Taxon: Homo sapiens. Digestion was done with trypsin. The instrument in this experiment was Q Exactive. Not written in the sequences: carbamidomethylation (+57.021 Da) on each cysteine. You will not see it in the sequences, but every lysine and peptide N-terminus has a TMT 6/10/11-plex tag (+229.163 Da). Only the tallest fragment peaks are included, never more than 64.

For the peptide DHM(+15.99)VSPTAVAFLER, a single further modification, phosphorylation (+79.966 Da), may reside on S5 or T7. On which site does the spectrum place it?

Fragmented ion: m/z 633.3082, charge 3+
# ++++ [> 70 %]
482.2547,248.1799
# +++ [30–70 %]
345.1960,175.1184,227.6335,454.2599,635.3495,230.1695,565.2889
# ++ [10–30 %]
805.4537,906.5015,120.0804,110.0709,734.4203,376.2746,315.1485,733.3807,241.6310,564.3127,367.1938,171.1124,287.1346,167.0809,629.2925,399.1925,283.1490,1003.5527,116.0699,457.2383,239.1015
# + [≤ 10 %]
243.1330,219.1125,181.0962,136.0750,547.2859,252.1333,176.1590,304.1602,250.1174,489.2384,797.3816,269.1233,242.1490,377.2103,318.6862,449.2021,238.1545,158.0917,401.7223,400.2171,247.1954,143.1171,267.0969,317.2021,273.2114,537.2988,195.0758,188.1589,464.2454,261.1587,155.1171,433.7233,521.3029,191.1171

The site is S5: DHM(+15.99)VS(+79.97)PTAVAFLER. Supporting ion data: y8 at 906.5015 and y9 at 1003.5527. Fit: S5, not T7.

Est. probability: 0.99
Peak annotations: 110.0709 is imm H, 120.0804 is imm F, 143.1171 is internal-AV-CO, 158.0917 is y1-NH3, 171.1124 is internal-AV, 175.1184 is y1, 191.1171 is internal-AF-CO, 219.1125 is internal-AF, 230.1695 is whole tag, 241.6310 is b2(2+), 242.1490 is internal-AVA, 243.1330 is internal-LE, 261.1587 is internal-FL, 287.1346 is y2-NH3, 304.1602 is y2, 315.1485 is b3(2+), 317.2021 is a1, 345.1960 is b1, 399.1925 is b5-H3PO4(2+), 400.2171 is y3-NH3, 454.2599 is a2, 464.2454 is b2-H2O, 482.2547 is b2, 547.2859 is y4-NH3, 564.3127 is y4, 565.2889 is b3-CH4SO, 629.2925 is b3, 635.3495 is y5, 734.4203 is y6, 797.3816 is b5-H3PO4, 805.4537 is y7, 906.5015 is y8, 1003.5527 is y9